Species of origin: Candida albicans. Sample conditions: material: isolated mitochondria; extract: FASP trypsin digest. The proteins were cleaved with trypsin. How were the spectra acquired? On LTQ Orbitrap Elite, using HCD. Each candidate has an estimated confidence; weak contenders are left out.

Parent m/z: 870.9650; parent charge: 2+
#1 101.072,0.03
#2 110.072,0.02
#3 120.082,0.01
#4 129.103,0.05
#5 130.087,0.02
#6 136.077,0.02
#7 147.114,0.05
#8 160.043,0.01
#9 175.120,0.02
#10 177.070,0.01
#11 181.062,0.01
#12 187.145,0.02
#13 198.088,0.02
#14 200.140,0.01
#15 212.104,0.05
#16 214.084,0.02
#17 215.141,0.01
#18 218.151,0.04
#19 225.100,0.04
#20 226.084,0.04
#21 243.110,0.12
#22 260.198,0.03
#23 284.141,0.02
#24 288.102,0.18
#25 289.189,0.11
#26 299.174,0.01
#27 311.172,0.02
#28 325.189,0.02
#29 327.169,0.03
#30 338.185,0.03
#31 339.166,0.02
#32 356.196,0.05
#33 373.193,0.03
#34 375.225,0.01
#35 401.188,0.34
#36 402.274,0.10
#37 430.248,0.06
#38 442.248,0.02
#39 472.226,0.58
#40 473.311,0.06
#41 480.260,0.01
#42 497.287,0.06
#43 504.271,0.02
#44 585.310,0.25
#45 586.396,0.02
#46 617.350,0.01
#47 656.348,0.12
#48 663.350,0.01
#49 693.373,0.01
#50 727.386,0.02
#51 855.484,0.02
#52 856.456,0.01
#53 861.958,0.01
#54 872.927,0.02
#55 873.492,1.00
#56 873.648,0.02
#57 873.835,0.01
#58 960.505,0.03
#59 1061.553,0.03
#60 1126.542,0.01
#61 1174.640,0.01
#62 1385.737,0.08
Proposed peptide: QNLPNLTSQQIEDLK
Assignment confidence: 0.99
Modified residues: none | Formula: C74H125N21O27 | Mass error: +5.8 ppm | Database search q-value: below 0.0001 | Protein's organism: Candida albicans | Residues the ladder does not order: Q1-N2, P4-N5, S8-Q10
Assignments: a1 (101.072), y1-H2O (129.103), y1-NH3 (130.087), y1 (147.114), b2-H2O (225.100), b2-NH3 (226.084), b2 (243.110), y2 (260.198), b3-H2O (338.185), b3-NH3 (339.166), b3 (356.196), y3 (375.225), y4 (504.271), y5 (617.350), b6-NH3 (663.350), y12++ (693.373), parent-H2O++ (861.958), y8 (960.505), y9 (1061.553), y10 (1174.640), y12 (1385.737)